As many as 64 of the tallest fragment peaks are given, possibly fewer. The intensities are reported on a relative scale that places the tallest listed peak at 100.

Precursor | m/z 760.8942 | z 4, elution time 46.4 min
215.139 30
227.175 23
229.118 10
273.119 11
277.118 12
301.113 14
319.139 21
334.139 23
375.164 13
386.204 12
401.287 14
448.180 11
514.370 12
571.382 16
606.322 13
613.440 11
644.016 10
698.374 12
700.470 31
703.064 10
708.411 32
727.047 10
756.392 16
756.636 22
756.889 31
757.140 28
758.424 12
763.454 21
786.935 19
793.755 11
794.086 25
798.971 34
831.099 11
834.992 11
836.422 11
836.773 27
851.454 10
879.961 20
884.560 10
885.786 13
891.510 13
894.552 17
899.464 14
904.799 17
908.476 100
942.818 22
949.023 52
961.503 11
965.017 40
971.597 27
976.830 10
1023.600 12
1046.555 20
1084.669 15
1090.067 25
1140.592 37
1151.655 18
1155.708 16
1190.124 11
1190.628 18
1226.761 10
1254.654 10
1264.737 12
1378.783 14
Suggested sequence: LTNGFEVTSYIGGEGHNLQEH[Carbamidomethyl]SVILIR
Est. probability: 90%
Mods: carbamidomethylation on H21 | Molecular formula: C134H210N38O43 | Precursor error: +2.1 ppm | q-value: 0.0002 | Order taken from the database: L1-T2, L25-R27
Peaks accounted for: 215.139: b2+, 227.175: int. IL, 229.118: int. EV, 273.119: int. TNG, 277.118: int. FE, 301.113: int. GGEG, 319.139: int. NGF, 334.139: int. GFE, 386.204: b4+, 401.287: y3+, 448.180: int. NGFE, 514.370: y4+, 613.440: y5+, 700.470: y6+, 727.047: y19+++, 756.392: parent-H2O++++, 756.636: parent-NH3++++, 756.889: parent-NH3++++ iso1, 757.140: parent-NH3++++ iso2, 758.424: y12++, 786.935: y13++, 793.755: y21+++, 794.086: y21+++ iso1, 836.773: y22+++, 851.454: y14++, 879.961: y15++, 885.786: y23+++, 894.552: y7+, 899.464: y16-H2O++, 904.799: y24+++, 908.476: y16++, 942.818: y25+++, 965.017: y17++, 1023.600: y8+, 1046.555: y18++, 1090.067: y19++, 1140.592: y20++, 1151.655: y9+, 1190.124: y21++, 1190.628: y21++ iso1, 1254.654: y22++, 1264.737: y10+, 1378.783: y11+

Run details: Sample conditions: method: data-dependent acquisition. Cleaved with trypsin. Precursors were fragmented using HCD.